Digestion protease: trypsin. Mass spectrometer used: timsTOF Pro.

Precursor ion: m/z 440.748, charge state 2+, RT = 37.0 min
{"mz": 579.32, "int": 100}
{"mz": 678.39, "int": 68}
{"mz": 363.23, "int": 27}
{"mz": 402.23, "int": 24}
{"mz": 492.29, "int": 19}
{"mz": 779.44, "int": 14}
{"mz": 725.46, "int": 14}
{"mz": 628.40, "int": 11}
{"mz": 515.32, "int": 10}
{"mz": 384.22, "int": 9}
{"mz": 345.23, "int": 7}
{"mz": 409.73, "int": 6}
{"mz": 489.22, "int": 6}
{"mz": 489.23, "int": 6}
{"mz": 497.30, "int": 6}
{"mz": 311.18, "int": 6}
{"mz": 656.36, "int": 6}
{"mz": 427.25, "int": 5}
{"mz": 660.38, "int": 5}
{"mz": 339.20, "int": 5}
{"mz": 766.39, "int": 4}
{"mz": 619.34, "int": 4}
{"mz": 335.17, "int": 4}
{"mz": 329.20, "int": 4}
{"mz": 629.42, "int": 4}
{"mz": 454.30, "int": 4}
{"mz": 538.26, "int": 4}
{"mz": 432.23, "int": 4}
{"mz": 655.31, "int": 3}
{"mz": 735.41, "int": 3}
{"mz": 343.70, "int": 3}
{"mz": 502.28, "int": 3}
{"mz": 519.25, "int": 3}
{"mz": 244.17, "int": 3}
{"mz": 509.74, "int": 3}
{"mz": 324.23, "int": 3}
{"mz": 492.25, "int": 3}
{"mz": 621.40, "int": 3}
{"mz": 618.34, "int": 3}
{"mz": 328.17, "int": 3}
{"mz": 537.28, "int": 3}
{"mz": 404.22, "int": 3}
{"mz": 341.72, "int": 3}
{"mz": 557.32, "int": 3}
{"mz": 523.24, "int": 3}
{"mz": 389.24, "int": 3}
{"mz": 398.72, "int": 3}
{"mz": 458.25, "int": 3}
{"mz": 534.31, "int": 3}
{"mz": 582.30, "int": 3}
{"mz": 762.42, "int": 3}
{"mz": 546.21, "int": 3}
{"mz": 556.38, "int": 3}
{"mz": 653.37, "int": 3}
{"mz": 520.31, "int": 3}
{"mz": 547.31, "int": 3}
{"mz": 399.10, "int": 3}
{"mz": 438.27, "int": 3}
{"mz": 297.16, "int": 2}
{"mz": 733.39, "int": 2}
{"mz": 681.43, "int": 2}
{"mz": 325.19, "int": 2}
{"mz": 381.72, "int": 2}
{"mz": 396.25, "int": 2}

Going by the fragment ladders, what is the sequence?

Precursor m/z 440.748, charge 2+, neutral mass 879.481 Da.

Starting from water plus a proton (19.018), the y series reads from the C-terminus:
y 345.23: +326.21 = unidentified residues
y 492.29: +147.06 = F
y 579.32: +87.03 = S
y 678.39: +99.07 = V
y 779.44: +101.05 = T
Delta (MH+ - last y): 101.05 = T

Result: TTVSF[gap 326.21], incomplete where a mass is shown.

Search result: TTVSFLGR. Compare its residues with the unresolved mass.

LGR weighs 326.207, for the gap of 326.21.
Its calculated mass is 879.481 Da, and the precursor gives 879.481.

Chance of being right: 0.99
Fragment assignments: 345.23 = y3; 492.29 = y4; 579.32 = y5; 660.38 = y6-18; 678.39 = y6; 762.42 = y7-17; 779.44 = y7